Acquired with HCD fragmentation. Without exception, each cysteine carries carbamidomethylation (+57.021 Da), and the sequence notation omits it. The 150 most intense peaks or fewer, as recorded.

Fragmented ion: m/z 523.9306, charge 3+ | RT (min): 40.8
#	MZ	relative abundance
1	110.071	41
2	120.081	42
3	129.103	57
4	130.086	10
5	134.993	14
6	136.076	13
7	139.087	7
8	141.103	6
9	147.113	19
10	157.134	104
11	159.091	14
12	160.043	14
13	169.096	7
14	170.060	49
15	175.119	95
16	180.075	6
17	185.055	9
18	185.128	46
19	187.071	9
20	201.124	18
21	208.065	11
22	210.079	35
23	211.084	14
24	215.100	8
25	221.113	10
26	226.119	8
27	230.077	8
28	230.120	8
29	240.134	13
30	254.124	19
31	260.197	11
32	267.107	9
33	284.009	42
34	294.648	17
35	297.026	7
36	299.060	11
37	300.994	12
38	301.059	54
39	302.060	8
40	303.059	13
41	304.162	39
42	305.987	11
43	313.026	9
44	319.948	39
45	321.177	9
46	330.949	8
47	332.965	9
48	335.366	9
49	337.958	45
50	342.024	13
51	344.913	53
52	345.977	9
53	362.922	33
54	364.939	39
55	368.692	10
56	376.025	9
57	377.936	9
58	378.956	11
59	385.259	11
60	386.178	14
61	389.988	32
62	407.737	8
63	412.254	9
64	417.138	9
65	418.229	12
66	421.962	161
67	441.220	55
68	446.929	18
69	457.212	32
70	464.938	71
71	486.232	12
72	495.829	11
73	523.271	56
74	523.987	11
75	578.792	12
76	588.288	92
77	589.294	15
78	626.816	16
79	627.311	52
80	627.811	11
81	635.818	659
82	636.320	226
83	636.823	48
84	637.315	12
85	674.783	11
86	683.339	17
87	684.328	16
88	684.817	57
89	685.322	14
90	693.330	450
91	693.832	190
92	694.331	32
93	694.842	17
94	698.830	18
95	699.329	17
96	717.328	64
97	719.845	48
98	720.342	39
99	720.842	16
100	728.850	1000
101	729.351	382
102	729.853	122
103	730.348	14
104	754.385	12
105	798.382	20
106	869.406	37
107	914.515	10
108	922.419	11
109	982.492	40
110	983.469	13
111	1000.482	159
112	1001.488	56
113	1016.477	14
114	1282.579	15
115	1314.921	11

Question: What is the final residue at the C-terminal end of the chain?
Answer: Arginine, symbol R.

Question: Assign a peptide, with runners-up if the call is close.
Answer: IADNRPSVEFHER (confidence 99%)

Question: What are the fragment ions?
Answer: 175.12 y1, 304.16 y2, 441.22 y3, 221.11 y3^2, 588.29 y4, 294.65 y4^2, 717.33 y5, 1000.48 y8, 578.79 y9^2, 635.82 y10^2, 693.33 y11^2, 728.85 y12^2, 486.23 y12^3, 185.13 b2, 754.39 b7, 982.49 b9, 798.38 y6-H2O, 626.82 y10-H2O^2, 684.33 y11-H2O^2, 684.82 y11-NH3^2, 719.85 y12-H2O^2, 368.69 b7-H2O^2, 157.13 a2, 187.07 int AD, 230.08 int DN, 267.11 int HE, 386.18 int DNR, 457.21 int ADNR, 110.07 imm. H, 120.08 imm. F, 589.29 y4 M+1, 636.32 y10^2 M+1, 636.82 y10^2 M+2, 685.32 y11-NH3^2 M+1, 693.83 y11^2 M+1, 694.33 y11^2 M+2, 720.34 y12-H2O^2 M+1, 720.84 y12-H2O^2 M+2, 729.35 y12^2 M+1, 729.85 y12^2 M+2, 1001.49 y8 M+1